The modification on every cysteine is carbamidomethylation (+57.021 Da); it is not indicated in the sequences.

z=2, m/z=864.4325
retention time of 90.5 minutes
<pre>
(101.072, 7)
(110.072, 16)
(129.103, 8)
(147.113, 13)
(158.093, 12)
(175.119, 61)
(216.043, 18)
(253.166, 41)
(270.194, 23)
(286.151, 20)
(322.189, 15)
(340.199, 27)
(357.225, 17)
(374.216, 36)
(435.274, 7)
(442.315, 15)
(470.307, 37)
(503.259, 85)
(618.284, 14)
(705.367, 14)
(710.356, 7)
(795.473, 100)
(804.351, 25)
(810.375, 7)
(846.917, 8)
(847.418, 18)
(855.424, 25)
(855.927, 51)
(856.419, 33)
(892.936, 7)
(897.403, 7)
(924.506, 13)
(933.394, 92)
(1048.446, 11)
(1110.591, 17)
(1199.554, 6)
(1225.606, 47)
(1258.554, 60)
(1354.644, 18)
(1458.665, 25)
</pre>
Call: LRSIPLDEGEDEAQR
Match probability: 0.99
Modifications: none | Elemental formula: C71H118N22O28 | Calculated mass: 1726.8486 Da | Mass error: +1.1 ppm | Cleavages seen: 9 of 14 | Protein: Cytoplasmic dynein 1 heavy chain 1 (DYNC1H1, Q14204) | Position in protein: 2382-2396 | Order not shown by the fragments: L1-R2, P5-D7, G9-E10, A13-Q14
Fragment matches: 101.072 is Q immonium | 158.093 is y1-NH3 | 175.119 is y1 | 253.166 is b2-NH3 | 270.194 is b2 | 286.151 is y2-NH3 | 340.199 is b3-NH3 | 357.225 is b3 | 374.216 is y3 | 442.315 is a4 | 470.307 is b4 | 503.259 is y4 | 618.284 is y5 | 795.473 is b7 | 804.351 is y7 | 855.424 is p-H2O²⁺ | 855.927 is p-NH3²⁺ | 924.506 is b8 | 933.394 is y8 | 1110.591 is b10 | 1225.606 is b11 | 1258.554 is y11 | 1354.644 is b12 | 1458.665 is y13

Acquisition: Organism: Homo sapiens. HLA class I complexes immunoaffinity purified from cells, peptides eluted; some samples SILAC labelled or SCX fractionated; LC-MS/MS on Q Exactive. Conditions of this sample: material: cells; extract: HLA class I bound peptides (immunoprecipitation); fraction: SCX fraction 2. Fragmentation type: HCD.